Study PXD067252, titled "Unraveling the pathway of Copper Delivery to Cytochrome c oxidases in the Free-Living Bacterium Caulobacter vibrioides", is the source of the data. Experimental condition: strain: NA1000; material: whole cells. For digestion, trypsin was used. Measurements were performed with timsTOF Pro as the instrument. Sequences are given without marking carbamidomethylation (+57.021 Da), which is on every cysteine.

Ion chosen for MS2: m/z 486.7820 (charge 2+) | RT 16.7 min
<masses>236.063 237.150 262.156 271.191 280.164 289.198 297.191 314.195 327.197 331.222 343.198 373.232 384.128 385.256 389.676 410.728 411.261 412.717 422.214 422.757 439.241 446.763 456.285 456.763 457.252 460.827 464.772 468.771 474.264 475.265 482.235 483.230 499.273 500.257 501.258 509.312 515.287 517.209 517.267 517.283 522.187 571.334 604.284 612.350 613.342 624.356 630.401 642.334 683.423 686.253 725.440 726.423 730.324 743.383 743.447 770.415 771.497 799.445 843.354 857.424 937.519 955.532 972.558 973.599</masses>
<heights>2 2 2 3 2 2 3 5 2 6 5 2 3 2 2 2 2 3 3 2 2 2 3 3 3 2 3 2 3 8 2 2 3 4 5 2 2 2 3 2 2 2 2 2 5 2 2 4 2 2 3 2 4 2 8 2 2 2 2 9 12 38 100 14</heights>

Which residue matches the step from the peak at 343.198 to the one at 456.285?
A residue mass of 113.084, that of leucine or isoleucine (L/I), matches the observed gap of 113.087.

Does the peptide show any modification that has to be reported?
No modifications to list.

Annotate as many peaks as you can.
331.222 y2 +RR; 517.283 y4 +AD; 743.447 y6 +LI; 422.757 y7^2 +T; 343.198 b3 +QTL; 456.285 b4 +I; 642.334 b6 +AD; 314.195 y2-NH3; 499.273 y4-H2O; 500.257 y4-NH3; 612.350 y5-H2O; 613.342 y5-NH3; 725.440 y6-H2O; 726.423 y6-NH3; 509.312 b5-H2O; 972.558 precursor

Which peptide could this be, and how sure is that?
1. QTLIADRR (high)

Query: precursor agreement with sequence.
Compared with the calculated m/z (486.7829), the error amounts to -1.8 ppm.

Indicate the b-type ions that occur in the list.
b3, b4 and b6.